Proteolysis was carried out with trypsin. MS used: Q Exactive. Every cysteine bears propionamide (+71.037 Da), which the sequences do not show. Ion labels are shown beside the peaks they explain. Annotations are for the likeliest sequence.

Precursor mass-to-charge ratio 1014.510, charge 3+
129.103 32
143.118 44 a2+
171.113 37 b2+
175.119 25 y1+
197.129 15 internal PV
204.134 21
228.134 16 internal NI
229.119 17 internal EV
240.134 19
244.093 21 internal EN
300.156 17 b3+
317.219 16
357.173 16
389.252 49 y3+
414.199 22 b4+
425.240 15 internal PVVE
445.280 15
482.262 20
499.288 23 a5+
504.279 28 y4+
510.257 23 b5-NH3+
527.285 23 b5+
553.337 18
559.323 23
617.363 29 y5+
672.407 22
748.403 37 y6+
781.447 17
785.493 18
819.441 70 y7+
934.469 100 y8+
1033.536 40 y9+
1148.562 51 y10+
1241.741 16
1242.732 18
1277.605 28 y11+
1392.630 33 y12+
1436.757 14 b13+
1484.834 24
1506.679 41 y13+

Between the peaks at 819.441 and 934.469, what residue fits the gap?
Difference 115.028, in line with aspartate (D) (residue mass 115.027).

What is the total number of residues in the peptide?
The peptide has 27 residues.

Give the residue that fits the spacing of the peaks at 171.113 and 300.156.
A difference of 129.043 is observed; it matches glutamate (E), residue mass 129.043.

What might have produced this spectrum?
GLENIEVEKPVVEVNDEDVDAMLDTLR (prob. 99%)

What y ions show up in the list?
y1, y3, y4, y5, y6, y7, y8, y9, y10, y11, y12 and y13.

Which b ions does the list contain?
b2, b3, b4, b5 and b13.

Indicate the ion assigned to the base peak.
At m/z 934.469: y8+, corresponding to the last 8 residues (DAMLDTLR), charge 1+.

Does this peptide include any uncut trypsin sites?
Zero missed sites.